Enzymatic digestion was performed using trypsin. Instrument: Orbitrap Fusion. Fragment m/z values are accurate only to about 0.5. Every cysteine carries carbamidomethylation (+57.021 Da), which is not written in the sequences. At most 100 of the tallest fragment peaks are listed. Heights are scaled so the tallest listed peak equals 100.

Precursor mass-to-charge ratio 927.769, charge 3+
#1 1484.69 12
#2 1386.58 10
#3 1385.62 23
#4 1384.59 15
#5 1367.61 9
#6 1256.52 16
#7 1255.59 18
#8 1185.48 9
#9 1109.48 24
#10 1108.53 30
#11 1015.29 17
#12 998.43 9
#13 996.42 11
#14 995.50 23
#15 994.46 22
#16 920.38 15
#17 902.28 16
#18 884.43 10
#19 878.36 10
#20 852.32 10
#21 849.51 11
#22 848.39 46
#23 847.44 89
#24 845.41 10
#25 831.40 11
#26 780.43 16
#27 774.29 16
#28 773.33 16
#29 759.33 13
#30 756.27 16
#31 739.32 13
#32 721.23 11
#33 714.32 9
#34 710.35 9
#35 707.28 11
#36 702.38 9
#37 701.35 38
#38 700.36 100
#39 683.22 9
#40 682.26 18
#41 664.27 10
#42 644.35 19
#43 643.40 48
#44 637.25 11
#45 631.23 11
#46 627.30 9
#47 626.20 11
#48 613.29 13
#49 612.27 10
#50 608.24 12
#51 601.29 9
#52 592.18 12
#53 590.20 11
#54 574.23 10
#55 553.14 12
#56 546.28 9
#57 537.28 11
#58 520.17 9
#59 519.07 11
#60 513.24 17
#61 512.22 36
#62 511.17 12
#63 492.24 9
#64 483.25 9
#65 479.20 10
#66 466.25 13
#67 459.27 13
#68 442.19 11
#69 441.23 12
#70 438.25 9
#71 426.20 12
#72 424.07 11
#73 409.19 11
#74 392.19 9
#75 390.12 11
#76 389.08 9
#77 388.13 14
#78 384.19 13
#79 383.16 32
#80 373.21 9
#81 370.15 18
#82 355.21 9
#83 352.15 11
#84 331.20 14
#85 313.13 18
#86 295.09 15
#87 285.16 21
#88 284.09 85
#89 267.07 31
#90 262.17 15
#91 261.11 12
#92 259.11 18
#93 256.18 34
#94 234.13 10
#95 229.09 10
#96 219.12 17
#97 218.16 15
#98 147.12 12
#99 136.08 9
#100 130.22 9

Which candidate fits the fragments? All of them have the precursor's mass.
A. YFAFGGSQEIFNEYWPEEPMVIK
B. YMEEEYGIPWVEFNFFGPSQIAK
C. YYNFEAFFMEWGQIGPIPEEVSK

Select B (YMEEEYGIPWVEFNFFGPSQIAK).

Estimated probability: 99%
Identified fragments:
136.08: Imm-Y
147.12: y1
218.16: y2
267.07: a2
295.09: b2
331.20: y3
424.07: b3
441.23: y4-H2O
459.27: y4
546.28: y5
553.14: b4
643.40: y6
644.35: y6 13C
700.36: y7
701.35: y7 13C
847.44: y8
848.39: y8 13C
902.28: b7
994.46: y9
1015.29: b8
1108.53: y10
1109.48: y10 13C
1255.59: y11
1256.52: y11 13C
1384.59: y12